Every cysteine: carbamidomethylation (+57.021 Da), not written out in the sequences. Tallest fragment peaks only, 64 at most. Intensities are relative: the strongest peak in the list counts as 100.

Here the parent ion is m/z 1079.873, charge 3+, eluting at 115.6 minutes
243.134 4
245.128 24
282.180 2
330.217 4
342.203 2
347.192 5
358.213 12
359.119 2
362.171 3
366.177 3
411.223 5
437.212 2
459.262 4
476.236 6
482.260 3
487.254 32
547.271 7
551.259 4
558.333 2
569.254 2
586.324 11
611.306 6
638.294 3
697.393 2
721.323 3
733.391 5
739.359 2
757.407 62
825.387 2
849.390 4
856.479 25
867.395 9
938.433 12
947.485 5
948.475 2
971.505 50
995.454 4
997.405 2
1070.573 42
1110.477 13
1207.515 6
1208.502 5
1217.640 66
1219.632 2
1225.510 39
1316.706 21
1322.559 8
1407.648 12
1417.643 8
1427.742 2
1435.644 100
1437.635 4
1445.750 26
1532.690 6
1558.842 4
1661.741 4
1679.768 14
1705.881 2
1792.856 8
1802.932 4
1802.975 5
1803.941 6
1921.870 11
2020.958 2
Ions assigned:
internal-IE 243.13
internal-PF 245.13
internal-PLA 282.18
internal-IEV 342.20
y3 347.19
internal-LPF 358.21
internal-AGDD 359.12
internal-FVD 362.17
b3 366.18
internal-VDVP 411.22
b4 437.21
y4 476.24
internal-PLAEA 482.26
internal-PFIE 487.25
y5 547.27
b5 551.26
internal-PFIEV 586.32
internal-PLAEAE 611.31
b6 638.29
internal-PLPFIE 697.39
b7-H2O 721.32
internal-PFIEVF 733.39
y7 757.41
b8-H2O 849.39
y8 856.48
b8 867.40
b9 938.43
y9 971.51
b10 995.45
y10 1070.57
b11 1110.48
y11 1217.64
b12 1225.51
y12 1316.71
b13 1322.56
a14 1407.65
b14-H2O 1417.64
y13-H2O 1427.74
b14 1435.64
y13 1445.75
b15 1532.69
y14 1558.84
b16-H2O 1661.74
b16 1679.77
b17 1792.86
y16 1802.98
b18 1921.87
b19 2020.96
Interpretation: DLHANSTQAGDDPLPFIEVFVDVPLAEAEK [0.99]
PTMs: none; Formula: C145H221N35O49; Monoisotopic mass: 3236.5877 Da; Explained intensity: 93%; Cleavages seen: 23 of 29; Protein match: Adenylyl-sulfate kinase (SMACR_08456, A0A8S8ZC33); Location: 116-145; Measured neutral mass: 3236.597 Da; Residues the ladder does not order: D1-H3, T7-Q8, P24-L25, A28-K30

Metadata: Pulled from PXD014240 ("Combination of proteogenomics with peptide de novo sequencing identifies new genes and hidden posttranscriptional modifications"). Material from Sordaria macrospora was analysed. Recorded for this sample: strain: R19027 (wild type); genotype: wild type; genome: PRJNA391581; material: mycelium; time: 7 days; medium: BMM liquid medium; method: trypsin digestion, pH 8. The digesting enzyme was trypsin.